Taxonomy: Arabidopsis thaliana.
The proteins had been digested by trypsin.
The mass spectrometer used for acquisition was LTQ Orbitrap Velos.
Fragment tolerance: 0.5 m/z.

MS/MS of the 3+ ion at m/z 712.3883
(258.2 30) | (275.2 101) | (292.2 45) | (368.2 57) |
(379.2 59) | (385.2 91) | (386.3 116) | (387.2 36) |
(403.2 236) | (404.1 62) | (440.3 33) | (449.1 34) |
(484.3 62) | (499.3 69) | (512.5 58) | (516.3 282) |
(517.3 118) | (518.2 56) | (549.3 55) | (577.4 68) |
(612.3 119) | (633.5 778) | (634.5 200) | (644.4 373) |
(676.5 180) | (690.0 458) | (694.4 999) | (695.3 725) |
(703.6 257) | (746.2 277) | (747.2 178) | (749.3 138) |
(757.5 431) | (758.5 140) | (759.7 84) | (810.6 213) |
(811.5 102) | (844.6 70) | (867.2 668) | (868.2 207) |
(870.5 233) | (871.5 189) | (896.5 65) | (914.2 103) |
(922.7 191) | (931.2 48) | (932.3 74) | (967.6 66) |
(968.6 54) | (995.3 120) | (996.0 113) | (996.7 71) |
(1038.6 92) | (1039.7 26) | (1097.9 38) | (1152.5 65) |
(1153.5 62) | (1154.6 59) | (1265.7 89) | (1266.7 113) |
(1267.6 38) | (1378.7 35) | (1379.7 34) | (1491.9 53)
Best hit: YQS(fo)TLQFAANLLLQIQQK - 55%; else YQST(fo)LQFAANLLLQIQQK - 30%
Peak identities for the first candidate: y2-17 258.2 | y2 275.2 | b2 292.2 | y3-18 385.2 | y3-17 386.3 | y3-17 iso1 387.2 | y3 403.2 | y3 iso1 404.1 | y4-17 499.3 | y4 516.3 | y4 iso1 517.3 | y9^2 549.3 | b11^2 633.5 | y5 644.4 | b12^2 690.0 | y12^2 694.4 | b13^2 746.2 | b6 749.3 | y6 757.5 | y6 iso1 758.5 | b14^2 810.6 | b15^2 867.2 | y7 870.5 | b7 896.5 | y16^2 922.7 | b16^2 931.2 | b17^2 995.3 | b9 1038.6 | b9 iso1 1039.7 | b10 1152.5 | b11 1265.7 | b12 1378.7 | b12 iso1 1379.7 | b13 1491.9